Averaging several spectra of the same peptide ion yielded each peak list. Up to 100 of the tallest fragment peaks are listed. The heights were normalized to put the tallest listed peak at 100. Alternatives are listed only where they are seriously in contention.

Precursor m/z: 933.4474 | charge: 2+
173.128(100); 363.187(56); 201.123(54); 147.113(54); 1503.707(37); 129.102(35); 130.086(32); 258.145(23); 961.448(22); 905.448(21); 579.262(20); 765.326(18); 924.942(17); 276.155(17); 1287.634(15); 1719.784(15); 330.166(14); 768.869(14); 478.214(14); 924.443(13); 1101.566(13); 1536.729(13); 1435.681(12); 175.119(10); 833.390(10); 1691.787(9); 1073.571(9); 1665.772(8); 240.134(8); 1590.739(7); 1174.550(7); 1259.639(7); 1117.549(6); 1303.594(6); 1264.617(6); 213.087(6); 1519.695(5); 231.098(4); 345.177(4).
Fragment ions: 147.113 = y_1, 276.155 = y_2, 363.187 = y_3, 478.214 = y_4, 579.262 = y_5, 765.326 = y_7, 961.448 = y_9, 1117.549 = y_10, 1264.617 = y_11, 1435.681 = y_13, 1536.729 = y_14, 768.869 = y_14++, 1665.772 = y_15, 833.390 = y_15++, 201.123 = b_2, 330.166 = b_3, 905.448 = b_8, 1101.566 = b_10, 1287.634 = b_12, 1503.707 = b_14, 1590.739 = b_15, 1719.784 = b_16, 129.102 = y_1-H2O, 130.086 = y_1-NH3, 258.145 = y_2-H2O, 345.177 = y_3-H2O, 1519.695 = y_14-NH3, 173.128 = a_2, 1073.571 = a_10, 1259.639 = a_12, 1691.787 = a_16, 924.443 = precursor-H2O++, 924.942 = precursor-NH3++, 213.087 = int. ET-H2O, 231.098 = int. ET
Top candidate: SLETGNFRPVGETDSEK 0.99
Calculated mass: 1864.8803 Da
Backbone bonds with an ion: 12 of 16
Taxon: Escherichia coli

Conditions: Sample origin: Escherichia coli. Fragmentation technique: HCD.